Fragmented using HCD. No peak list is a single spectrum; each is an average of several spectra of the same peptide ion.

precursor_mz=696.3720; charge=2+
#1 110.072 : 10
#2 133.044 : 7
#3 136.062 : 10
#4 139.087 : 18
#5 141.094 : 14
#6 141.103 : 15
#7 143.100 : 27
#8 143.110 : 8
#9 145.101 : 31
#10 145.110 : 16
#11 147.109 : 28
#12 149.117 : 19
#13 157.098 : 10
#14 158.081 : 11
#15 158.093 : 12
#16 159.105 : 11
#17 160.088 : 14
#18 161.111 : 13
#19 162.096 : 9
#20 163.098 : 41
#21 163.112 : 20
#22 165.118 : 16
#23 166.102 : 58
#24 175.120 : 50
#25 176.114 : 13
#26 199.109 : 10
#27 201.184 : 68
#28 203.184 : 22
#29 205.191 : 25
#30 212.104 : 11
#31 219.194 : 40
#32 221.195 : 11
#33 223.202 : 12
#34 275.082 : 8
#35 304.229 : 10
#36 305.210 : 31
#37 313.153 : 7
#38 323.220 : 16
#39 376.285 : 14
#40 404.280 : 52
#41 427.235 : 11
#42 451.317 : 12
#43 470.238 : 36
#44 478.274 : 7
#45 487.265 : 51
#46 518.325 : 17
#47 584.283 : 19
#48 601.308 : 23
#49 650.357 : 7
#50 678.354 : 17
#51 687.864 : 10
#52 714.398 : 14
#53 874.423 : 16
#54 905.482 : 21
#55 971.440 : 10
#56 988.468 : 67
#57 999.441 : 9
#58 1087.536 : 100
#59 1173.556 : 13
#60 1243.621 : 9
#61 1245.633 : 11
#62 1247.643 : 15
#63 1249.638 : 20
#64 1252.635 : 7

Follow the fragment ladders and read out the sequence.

Neutral precursor mass: 1390.729 Da, from m/z 696.3720 at charge 2+.

Series: y; read from: C-terminus; start: water plus a proton (19.018):
y1 175.120: +156.102 = R
y ion 487.265: +312.145 = a gap, not read here
y ion 601.308: +114.043 = N
y ion 714.398: +113.090 = L/I
y ion 874.423: +160.025 = a mass that would fit C + G
y ion 988.468: +114.045 = N
Going from the last y ion to the whole peptide (MH+): 403.27 = V with the terminal +304.21

Reading from the N-terminal end, the b series starts at a proton (1.007):
b1 404.280: +403.273 = V with the terminal +304.21
b2 518.325: +114.045 = N
b ion 678.354: +160.029 = a mass that would fit C + G
b ion 905.482: +227.128 = a mass that would fit A + R, or L/I + N, or Q + V

So far the sequence reads [iTRAQ8plex]-VN<gap 160.029>LN<gap 312.145>R, with masses in place of the unread parts. Mass does not tell L from I, so L stands for either.

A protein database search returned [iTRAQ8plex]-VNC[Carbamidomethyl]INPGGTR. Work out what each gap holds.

C[Carbamidomethyl] accounts for the 160.029 gap (calc. 160.031).
PGGT accounts for the 312.145 gap (calc. 312.143).
Peptide mass: 1390.729 Da (calculated).

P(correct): 99%
Ions assigned: Imm-C(cam) 133.044, y1-NH3+ 158.093, y1+ 175.120, int. PGG 212.104, intact tag 305.210, int. PGGT 313.153, a1+ 376.285, b1+ 404.280, y5-NH3+ 470.238, y5+ 487.265, b2+ 518.325, y6-NH3+ 584.283, y6+ 601.308, a3+ 650.357, b3+ 678.354, parent-NH3++ 687.864, y7+ 714.398, y8+ 874.423, b5+ 905.482, y9-NH3+ 971.440, y9+ 988.468